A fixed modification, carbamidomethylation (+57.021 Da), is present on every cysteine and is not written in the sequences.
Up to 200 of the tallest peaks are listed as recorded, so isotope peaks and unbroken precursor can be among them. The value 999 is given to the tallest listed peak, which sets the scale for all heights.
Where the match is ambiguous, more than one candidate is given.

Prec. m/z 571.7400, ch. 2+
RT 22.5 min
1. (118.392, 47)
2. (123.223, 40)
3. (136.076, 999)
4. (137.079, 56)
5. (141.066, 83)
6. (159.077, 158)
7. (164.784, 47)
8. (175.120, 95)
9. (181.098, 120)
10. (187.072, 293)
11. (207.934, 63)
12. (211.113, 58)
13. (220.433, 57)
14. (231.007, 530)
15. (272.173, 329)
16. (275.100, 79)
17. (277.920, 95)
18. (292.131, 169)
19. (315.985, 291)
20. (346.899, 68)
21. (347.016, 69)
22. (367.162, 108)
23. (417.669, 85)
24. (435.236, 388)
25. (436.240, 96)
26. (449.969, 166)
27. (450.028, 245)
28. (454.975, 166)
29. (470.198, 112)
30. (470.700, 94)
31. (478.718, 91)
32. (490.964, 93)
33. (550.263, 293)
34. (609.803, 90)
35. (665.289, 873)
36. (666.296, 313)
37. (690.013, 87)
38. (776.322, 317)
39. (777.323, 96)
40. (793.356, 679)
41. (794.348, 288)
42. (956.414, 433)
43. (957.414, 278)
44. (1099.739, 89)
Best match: GEYQDDYPR [99%]
Mods: none
Chemical formula: C49H67N13O19
Precursor error: -1.9 ppm
Bonds covered: 7 of 8
Protein match: Calponin-3 (CNN3, Q15417)
Species: Homo sapiens
Measured neutral mass: 1141.465 Da
Fragment assignments: y_1 (175.120), y_2 (272.173), y_3 (435.236), y_4 (550.263), y_5 (665.289), y_6 (793.356), y_7 (956.414), b_2 (187.072), y_6-NH3 (776.322), y_7-NH3++ (470.198), a_2 (159.077), YQ internal (292.131), imm. Y (136.076), imm. Y M+1 (137.079), y_3 M+1 (436.240), y_7-NH3++ M+1 (470.700), y_5 M+1 (666.296), y_6-NH3 M+1 (777.323), y_7 M+1 (957.414)

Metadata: Species of origin: Homo sapiens. Dissociation method: HCD.